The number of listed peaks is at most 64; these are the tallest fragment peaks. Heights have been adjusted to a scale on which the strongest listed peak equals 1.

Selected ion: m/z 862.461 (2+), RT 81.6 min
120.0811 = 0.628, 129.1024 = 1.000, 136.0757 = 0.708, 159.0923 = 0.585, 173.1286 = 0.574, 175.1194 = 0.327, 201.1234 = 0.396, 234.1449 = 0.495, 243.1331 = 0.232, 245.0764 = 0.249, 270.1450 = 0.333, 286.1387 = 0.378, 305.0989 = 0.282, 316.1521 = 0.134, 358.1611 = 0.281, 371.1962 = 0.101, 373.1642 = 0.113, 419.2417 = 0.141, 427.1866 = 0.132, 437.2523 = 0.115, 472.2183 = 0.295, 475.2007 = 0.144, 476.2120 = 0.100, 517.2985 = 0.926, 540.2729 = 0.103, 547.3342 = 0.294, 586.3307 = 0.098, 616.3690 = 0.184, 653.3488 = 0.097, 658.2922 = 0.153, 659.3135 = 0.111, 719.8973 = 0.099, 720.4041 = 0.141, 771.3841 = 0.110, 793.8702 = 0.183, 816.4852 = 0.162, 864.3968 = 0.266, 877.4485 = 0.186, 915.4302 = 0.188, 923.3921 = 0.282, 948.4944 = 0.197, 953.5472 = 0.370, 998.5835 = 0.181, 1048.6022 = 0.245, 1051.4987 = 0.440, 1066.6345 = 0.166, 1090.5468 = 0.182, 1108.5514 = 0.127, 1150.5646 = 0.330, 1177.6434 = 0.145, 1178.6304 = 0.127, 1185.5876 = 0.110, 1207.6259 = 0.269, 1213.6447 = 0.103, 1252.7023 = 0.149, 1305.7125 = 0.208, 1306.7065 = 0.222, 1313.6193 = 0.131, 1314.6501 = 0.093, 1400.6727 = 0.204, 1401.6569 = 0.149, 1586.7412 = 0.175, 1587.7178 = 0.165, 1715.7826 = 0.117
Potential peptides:
#1 DAVWWLHTVVPSVSK | 99%
Modifications: none
Calculated mass: 1722.9093 Da
Intensity explained: 39%
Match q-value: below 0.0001
From protein: Integrator complex subunit 1 (Ints1, Q6P4S8)
Position in protein: 590-604
Observed mass: 1722.907 Da
Order not shown by the fragments: D1-V3, T8-V9, P11-V13, S14-K15
Identified fragments:
y2	234.1449
y5	517.2985
y6	616.3690
y8	816.4852
y9	953.5472
y10	1066.6345
y11	1252.7023
y12^2	719.8973
b3	286.1387
b4	472.2183
b5	658.2922
b6	771.3841
b9	1108.5514
b10	1207.6259
y1-18	129.1024
y10-18	1048.6022
b9-18	1090.5468
HTVV internal	437.2523
imm. W	159.0923
y12^2 M+1	720.4041
Probably mixed in: VTSLDELLEGESYVCASNEPFRK, charge 3, m/z 862.75; its peaks: b2 201.1234, y4 547.3342, y7 877.4485, y8 948.4944, y9 1051.4987, y10 1150.5646, y12 1400.6727

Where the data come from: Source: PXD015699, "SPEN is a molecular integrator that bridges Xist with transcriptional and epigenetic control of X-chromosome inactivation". Species: Mus musculus. Sample details: material: nuclear extract; extract: GFP-trap immunoprecipitate. Digestion of the proteins employed trypsin. Precursors were fragmented using HCD; instrument: Q Exactive HF-X.